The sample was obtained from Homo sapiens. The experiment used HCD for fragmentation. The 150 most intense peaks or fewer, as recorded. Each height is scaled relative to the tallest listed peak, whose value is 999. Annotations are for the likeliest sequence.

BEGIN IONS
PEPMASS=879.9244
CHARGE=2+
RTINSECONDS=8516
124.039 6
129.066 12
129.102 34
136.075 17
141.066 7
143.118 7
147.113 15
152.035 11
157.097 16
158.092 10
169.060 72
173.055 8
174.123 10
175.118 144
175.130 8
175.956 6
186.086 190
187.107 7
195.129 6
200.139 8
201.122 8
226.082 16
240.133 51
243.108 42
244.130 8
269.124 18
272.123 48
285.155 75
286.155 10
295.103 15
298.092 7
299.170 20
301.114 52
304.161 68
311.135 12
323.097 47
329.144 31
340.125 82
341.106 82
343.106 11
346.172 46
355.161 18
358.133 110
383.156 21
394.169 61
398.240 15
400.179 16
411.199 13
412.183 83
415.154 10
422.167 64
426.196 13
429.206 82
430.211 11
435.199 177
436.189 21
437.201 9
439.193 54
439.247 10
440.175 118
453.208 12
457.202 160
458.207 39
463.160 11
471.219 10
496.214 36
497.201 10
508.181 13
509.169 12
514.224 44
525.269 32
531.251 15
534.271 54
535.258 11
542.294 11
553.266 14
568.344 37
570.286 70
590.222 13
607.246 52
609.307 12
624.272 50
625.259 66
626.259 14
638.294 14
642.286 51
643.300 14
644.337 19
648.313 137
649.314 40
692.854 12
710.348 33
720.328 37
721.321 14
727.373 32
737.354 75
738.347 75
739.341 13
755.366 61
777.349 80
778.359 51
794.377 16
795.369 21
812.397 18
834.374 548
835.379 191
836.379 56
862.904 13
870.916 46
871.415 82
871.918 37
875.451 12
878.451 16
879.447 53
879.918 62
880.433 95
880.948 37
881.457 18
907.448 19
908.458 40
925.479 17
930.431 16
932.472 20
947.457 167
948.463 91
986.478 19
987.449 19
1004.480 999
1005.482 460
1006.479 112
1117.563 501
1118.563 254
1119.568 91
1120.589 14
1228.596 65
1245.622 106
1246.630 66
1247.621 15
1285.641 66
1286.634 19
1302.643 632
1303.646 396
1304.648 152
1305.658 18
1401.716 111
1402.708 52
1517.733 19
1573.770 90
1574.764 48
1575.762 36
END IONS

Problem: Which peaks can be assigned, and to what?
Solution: int(VG-CO) at 129.102, int(VG) at 157.097, a_2+ at 158.092, b_2-NH3+ at 169.060, int(GD) at 173.055, y_1+ at 175.118, b_2+ at 186.086, b_3-NH3+ at 226.082, b_3+ at 243.108, int(GDV) at 272.123, int(VGQ) at 285.155, int(VGQ) iso1 at 286.155, int(GQL) at 299.170, int(QGD) at 301.114, y_2+ at 304.161, int(GDVG) at 329.144, b_4-H2O+ at 340.125, b_4-NH3+ at 341.106, b_4+ at 358.133, int(VGQL) at 398.240, int(QGDV) at 400.179, a_5+ at 429.206, a_5+ iso1 at 430.211, y_3+ at 435.199, b_5-H2O+ at 439.193, b_5-NH3+ at 440.175, b_5+ at 457.202, b_5+ iso1 at 458.207, b_6-H2O+ at 496.214, b_6-NH3+ at 497.201, b_6+ at 514.224, y_4+ at 534.271, b_7-H2O+ at 624.272, b_7-NH3+ at 625.259, b_7-NH3+ iso1 at 626.259, b_7+ at 642.286, y_5+ at 648.313, y_5+ iso1 at 649.314, a_8+ at 727.373, b_8-H2O+ at 737.354, b_8-NH3+ at 738.347, b_8+ at 755.366, y_6+ at 777.349, y_6+ iso1 at 778.359, b_9-H2O+ at 794.377, b_9-NH3+ at 795.369, y_7+ at 834.374, y_7+ iso1 at 835.379, y_7+ iso2 at 836.379, p-H2O++ at 870.916, p-NH3++ at 871.415, p-NH3++ iso1 at 871.918, p++ at 879.918, b_10+ at 925.479, y_8-NH3+ at 930.431, y_8+ at 947.457, y_8+ iso1 at 948.463, y_9-H2O+ at 986.478, y_9-NH3+ at 987.449, y_9+ at 1004.480, y_9+ iso1 at 1005.482, y_9+ iso2 at 1006.479, y_10+ at 1117.563, y_10+ iso1 at 1118.563, y_10+ iso2 at 1119.568, y_11-NH3+ at 1228.596, y_11+ at 1245.622, y_11+ iso1 at 1246.630, y_12+ at 1302.643, y_12+ iso1 at 1303.646, y_12+ iso2 at 1304.648, y_12+ iso3 at 1305.658, y_13+ at 1401.716, y_13+ iso1 at 1402.708, y_15+ at 1573.770, y_15+ iso1 at 1574.764, y_15+ iso2 at 1575.762

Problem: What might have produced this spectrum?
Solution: GQGDVGQLGLGENVMER
Assignment confidence: high

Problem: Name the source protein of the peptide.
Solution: Regulator of chromosome condensation (RCC1, P18754), residues 41 to 57.

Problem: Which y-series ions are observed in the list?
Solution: y1, y2, y3, y4, y5, y6, y7, y8, y9, y10, y11, y12, y13 and y15.

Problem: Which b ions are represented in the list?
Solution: b2, b3, b4, b5, b6, b7, b8 and b10.

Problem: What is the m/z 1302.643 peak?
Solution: The identity of the m/z 1302.643 peak is y_12+: the last 12 residues (GQLGLGENVMER), charge 1+.